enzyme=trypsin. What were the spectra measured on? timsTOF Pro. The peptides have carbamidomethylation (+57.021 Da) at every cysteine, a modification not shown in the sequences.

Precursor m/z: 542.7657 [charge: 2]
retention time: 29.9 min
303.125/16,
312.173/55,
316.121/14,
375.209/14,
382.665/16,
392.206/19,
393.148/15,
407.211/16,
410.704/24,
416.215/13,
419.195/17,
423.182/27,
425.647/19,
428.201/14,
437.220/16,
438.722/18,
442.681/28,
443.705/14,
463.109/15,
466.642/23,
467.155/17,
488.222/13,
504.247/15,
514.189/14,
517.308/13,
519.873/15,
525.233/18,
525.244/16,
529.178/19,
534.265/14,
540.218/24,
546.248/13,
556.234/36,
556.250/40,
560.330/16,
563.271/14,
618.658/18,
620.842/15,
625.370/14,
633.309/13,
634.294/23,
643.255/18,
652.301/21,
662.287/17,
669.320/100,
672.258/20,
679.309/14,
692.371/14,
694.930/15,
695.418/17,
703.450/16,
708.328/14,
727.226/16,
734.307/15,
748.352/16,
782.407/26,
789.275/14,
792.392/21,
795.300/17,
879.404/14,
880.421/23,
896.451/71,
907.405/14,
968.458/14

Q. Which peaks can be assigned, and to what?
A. b3 (303.125); y2 (312.173); b4 (416.215); prec-17(2+) (534.265); y4 (556.250); y5-17 (652.301); y5 (669.320); y6 (782.407); y7 (896.451)

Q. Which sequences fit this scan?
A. TSNLIEDHR
Posterior probability: 98%
Alternatives: n/a